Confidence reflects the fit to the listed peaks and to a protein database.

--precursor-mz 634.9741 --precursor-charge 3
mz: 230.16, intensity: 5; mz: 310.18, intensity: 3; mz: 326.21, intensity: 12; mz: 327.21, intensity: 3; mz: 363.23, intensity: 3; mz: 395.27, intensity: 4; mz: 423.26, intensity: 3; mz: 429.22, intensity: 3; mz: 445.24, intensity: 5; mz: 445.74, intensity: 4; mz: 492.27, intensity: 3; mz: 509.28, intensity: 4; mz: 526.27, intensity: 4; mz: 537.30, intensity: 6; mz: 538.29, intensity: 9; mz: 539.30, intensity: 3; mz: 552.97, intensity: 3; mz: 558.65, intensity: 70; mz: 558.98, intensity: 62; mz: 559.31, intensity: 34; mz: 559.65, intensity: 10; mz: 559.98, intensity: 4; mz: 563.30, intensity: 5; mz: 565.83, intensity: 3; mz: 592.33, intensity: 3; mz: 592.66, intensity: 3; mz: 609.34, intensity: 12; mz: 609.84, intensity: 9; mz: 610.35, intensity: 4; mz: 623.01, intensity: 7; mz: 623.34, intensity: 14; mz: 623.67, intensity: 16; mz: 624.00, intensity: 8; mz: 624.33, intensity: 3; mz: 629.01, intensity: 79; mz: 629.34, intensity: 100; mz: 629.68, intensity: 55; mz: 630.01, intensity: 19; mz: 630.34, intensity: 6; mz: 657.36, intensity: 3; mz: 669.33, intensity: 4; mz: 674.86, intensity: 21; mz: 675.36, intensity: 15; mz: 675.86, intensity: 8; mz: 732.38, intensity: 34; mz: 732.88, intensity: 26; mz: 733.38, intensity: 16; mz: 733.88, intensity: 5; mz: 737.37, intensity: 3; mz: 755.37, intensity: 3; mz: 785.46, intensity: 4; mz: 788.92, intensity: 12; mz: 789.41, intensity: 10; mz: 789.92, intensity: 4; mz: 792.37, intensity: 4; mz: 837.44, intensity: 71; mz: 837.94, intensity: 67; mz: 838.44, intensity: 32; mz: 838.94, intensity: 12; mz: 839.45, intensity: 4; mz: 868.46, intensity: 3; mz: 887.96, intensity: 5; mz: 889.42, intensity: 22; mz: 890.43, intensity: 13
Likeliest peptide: QTPIDMSLKPNDAESEK (0.99)
Molecular formula: C79H131N21O31S | Calculated monoisotopic mass: 1901.9041 Da | Precursor mass error: -1.9 ppm | Explained intensity: 42% | Bond coverage: 13 of 16 | Protein: Pyruvate decarboxylase isozyme 1 (PDC1, P06169) | Protein positions: 182-198 | Taxon: Saccharomyces cerevisiae | Measured neutral mass: 1901.900 Da
Interpreted peaks: b2 230.16 | b3-NH3 310.18 | y3 363.23 | b4-NH3 423.26 | y8++ 445.24 | y4 492.27 | y9++ 509.28 | b5-H2O 537.30 | b5-NH3 538.29 | b5-NH3 isotope 539.30 | y15+++ 558.65 | y5 563.30 | y10++ 565.83 | y11++ 609.34 | prec-H2O+++ 629.34 | b6-NH3 669.33 | y12++ 674.86 | y13++ 732.38 | b7-H2O 755.37 | y14++ 788.92 | y7 792.37 | y15++ 837.44 | b8-H2O 868.46 | y16++ 887.96 | y8 889.42 | y8 isotope 890.43

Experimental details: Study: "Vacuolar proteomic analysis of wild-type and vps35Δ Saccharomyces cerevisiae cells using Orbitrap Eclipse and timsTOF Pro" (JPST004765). Sample: Saccharomyces cerevisiae. The proteins had been digested by trypsin. Fragments were measured at unit resolution, so match them within 0.5 m/z.